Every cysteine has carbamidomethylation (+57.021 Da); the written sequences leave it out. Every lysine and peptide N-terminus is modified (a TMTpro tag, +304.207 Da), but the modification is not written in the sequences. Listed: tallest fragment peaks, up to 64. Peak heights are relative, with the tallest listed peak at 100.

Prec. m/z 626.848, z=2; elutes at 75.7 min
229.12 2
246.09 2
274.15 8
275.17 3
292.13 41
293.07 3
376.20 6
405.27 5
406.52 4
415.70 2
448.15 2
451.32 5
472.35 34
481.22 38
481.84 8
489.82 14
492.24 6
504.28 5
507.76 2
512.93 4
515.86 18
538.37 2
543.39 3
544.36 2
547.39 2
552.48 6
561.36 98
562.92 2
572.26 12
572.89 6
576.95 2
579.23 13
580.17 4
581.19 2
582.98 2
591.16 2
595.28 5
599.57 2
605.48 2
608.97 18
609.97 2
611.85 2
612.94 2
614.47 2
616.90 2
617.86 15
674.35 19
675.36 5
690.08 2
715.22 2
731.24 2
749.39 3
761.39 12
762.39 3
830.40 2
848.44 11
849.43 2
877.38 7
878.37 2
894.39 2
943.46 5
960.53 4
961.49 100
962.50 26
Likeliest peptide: AGAGLSSLCL
Assignment confidence: 99%
PTMs: only the fixed ones
Monoisotopic mass: 1251.6818 Da
Intensity explained: 62%
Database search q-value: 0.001
Protein match: Putative hydrolase DDAH2 (DDAH2, O95865)
Residues: 268-277
Taxon: Homo sapiens
Observed mass: 1251.681 Da
Order not shown by the fragments: G2-A3, C9-L10
Fragment assignments: b8 (961.49), b4 (561.36), y2 (292.13), b8 iso1 (962.50), b5 (674.35), prec-H2O^2 (617.86), y5 (579.23), b6 (761.39), b7 (848.44), y2-H2O (274.15), y9 (877.38), y4 (492.24), b1 (376.20), b8-H2O (943.46), b3 (504.28), b5 iso1 (675.36), y5 iso1 (580.17), b6 iso1 (762.39), y7 (749.39), b7 iso1 (849.43), b7-H2O (830.40), y9 iso1 (878.37), y7-H2O (731.24)

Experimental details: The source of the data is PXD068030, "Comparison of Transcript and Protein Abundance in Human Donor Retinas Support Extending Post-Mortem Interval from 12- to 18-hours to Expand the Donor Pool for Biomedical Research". Sample species: Homo sapiens. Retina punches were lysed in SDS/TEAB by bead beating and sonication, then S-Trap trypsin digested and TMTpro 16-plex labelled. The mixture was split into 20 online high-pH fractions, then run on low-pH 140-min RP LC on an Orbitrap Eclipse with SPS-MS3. Sample conditions: material: retina (macular punch inferior to fovea); mixed in multiplex: post-mortem interval 12 h and 18 h, 7 donors; fraction: high pH fraction 25% acetonitrile. The digest was prepared with trypsin. The spectra come from Orbitrap Eclipse, and fragmentation was by CID. Low-resolution MS/MS; allow 0.5 m/z on fragment masses.